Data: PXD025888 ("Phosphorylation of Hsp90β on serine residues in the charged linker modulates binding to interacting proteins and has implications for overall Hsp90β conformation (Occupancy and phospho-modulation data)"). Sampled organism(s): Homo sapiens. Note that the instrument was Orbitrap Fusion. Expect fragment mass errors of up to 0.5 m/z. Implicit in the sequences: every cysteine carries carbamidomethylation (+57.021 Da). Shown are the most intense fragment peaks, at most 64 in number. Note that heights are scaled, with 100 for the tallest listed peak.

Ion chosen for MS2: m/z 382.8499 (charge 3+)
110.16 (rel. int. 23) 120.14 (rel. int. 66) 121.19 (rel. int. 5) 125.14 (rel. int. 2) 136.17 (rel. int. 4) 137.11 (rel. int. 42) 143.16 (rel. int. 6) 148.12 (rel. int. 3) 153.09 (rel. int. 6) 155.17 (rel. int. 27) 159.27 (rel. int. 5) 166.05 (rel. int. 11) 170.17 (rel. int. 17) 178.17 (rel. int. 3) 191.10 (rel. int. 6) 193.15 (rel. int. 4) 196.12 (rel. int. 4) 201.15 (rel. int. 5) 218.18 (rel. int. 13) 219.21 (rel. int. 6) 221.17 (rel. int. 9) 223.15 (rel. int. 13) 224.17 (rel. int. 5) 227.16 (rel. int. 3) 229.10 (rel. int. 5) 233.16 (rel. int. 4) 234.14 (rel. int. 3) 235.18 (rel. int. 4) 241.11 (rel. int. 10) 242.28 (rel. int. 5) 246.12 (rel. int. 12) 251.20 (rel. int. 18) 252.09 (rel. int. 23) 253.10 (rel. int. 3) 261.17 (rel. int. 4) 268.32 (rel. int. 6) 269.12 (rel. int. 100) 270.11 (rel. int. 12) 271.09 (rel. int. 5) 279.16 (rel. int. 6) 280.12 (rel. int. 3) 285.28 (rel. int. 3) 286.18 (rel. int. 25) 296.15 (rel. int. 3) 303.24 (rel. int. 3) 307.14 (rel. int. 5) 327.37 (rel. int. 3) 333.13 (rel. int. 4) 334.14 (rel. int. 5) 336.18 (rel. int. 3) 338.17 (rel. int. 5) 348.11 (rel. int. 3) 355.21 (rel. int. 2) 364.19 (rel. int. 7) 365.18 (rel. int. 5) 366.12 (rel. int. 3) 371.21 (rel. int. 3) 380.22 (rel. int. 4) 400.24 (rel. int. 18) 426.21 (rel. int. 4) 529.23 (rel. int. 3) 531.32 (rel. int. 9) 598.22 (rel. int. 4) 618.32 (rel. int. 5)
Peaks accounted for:
ion	m/z
H immonium	110.16
F immonium	120.14
y1-H2O	137.11
y1	155.17
a2	241.11
b2-H2O	251.20
b2	269.12
y2	286.18
b3-H2O	364.19
y3	400.24
b4	529.23
y4	531.32
y5	618.32
Leading candidate: MHIFSMNMK(+8) (confidence 99%)
Modified residues: a heavy SILAC label on K9; Monoisotopic mass: 1145.5275 Da; Mass error: +0.3 ppm; Bonds covered: 6 of 8; Protein: SUMO-activating enzyme subunit 2 (UBA2, Q9UBT2); Position in protein: 363-371; Measured neutral mass: 1145.528 Da